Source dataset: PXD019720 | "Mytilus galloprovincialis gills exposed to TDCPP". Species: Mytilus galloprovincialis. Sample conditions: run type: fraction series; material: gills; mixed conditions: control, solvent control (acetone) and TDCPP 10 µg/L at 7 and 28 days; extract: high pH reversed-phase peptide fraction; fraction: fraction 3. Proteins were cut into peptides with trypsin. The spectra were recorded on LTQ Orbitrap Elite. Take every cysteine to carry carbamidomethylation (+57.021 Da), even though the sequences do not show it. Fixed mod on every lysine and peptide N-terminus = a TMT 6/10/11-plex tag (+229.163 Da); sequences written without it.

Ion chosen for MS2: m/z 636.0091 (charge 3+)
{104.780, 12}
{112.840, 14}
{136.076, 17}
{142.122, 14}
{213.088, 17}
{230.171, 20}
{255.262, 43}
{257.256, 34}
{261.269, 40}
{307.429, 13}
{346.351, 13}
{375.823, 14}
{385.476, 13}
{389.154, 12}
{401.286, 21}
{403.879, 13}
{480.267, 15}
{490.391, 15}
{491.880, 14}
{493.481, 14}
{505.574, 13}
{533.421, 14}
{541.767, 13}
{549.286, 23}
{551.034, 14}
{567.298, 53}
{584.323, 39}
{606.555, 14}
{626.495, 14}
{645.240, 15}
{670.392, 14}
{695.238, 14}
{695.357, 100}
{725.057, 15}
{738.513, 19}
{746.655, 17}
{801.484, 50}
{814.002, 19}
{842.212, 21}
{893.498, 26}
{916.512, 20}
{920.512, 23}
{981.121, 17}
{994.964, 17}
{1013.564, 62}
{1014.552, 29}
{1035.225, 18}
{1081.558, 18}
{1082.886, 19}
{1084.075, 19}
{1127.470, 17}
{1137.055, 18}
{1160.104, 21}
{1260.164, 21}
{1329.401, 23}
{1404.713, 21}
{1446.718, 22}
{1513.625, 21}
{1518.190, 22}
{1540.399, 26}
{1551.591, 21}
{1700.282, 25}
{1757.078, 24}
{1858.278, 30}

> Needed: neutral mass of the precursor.
From (m/z − 1.00728) × 3 we get 1905.005 Da.

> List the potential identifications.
{"YSSQPTPDITGEIIR": "firm"}

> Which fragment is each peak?
mz,ion
401.286,y3
801.484,y7
916.512,y8
1013.564,y9
480.267,b2
567.298,b3
695.357,b4
670.392,y6-H2O
549.286,b3-H2O
136.076,immonium Y
230.171,tag ion

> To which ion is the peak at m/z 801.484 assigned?
m/z 801.484 is assigned as y7, that is, the last 7 residues (ITGEIIR), charge 1+.